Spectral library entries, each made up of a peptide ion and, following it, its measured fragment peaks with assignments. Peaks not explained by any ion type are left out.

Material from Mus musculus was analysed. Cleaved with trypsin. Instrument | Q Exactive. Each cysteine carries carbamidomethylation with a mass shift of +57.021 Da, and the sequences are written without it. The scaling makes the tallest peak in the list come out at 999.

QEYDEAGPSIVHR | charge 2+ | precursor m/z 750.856
101.071[18] <a1>,
110.071[29] <Imm-H>,
129.066[20] <internal AG>,
136.075[251] <Imm-Y>,
175.119[219] <y1>,
230.112[107] <a2>,
240.098[228] <b2-H2O>,
241.081[74] <b2-NH3>,
245.076[169] <internal DE>,
251.102[16] <internal YD-CO>,
258.108[212] <b2>,
279.097[169] <internal YD>,
312.177[176] <y2>,
316.113[84] <internal DEA>,
383.221[18] <y7++>,
403.161[73] <b3-H2O>,
404.143[86] <b3-NH3>,
408.139[106] <internal EYD>,
411.245[211] <y3>,
418.741[23] <y8++>,
421.171[66] <b3>,
474.255[27] <y9-H2O++>,
518.186[104] <b4-H2O>,
519.171[119] <b4-NH3>,
524.329[39] <y4>,
536.197[18] <b4>,
622.302[22] <y11++>,
647.229[90] <b5-H2O>,
648.217[32] <b5-NH3>,
708.414[476] <y6>,
718.265[28] <b6-H2O>,
765.435[999] <y7>,
836.472[644] <y8>,
947.503[24] <y9-H2O>,
965.514[371] <y9>,
1080.539[436] <y10>,
1243.604[539] <y11>
Confidence: almost certain, 99%